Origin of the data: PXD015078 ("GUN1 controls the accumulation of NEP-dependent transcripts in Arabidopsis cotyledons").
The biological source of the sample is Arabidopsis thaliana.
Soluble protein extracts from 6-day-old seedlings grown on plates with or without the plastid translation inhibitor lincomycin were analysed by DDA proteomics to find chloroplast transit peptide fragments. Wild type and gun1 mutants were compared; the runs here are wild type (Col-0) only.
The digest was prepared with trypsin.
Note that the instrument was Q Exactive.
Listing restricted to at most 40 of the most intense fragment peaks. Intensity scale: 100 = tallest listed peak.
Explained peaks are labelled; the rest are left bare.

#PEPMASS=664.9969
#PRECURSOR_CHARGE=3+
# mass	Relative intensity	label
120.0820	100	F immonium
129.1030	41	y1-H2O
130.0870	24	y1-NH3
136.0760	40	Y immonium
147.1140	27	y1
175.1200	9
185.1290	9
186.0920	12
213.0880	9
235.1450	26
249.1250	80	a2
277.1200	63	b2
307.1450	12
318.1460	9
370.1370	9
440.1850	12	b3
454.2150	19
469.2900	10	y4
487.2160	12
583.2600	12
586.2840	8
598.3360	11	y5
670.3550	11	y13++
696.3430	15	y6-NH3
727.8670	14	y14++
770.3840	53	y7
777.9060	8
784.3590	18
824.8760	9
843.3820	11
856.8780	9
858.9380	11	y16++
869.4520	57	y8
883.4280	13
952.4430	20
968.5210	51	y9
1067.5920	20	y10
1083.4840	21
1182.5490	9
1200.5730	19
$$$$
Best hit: FEYVN[Deamidated]GSQVVVGDEHGKK
ID confidence: confident, 98%
Alternative assignments: -
Modified residues: deamidation on N5
Calculated monoisotopic mass: 1991.9589 Da
Share of listed intensity explained: 70%
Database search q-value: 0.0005
Measured neutral mass: 1991.969 Da
Residues whose order the peaks leave open: F1-E2, G6-Q8, G12-D13, H15-K17